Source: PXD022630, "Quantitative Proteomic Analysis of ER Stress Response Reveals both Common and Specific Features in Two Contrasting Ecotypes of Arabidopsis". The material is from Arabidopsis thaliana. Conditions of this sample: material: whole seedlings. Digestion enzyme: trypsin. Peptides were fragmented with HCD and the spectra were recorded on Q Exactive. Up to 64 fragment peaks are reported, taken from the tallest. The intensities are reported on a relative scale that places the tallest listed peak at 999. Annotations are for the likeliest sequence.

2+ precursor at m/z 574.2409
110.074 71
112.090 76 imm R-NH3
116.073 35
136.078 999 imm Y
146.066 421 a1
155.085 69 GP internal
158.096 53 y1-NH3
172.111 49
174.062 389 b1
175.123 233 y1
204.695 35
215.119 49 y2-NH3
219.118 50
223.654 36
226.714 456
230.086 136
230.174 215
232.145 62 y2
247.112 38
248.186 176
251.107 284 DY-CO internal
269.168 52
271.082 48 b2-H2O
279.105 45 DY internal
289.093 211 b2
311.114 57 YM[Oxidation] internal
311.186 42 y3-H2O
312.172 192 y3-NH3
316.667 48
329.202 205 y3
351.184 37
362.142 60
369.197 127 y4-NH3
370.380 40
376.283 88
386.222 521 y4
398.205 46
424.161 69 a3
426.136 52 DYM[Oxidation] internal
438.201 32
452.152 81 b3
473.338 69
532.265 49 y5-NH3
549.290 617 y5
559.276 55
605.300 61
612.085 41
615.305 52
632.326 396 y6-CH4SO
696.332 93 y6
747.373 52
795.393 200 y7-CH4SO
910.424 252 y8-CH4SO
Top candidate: [Acetyl]-MDYM[Oxidation]YGPGR - 0.99
Molecular formula: C49H70N12O16S2 | Intensity explained: 74% | Bonds covered: 8 of 8 | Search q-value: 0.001 | Observed mass: 1146.467 Da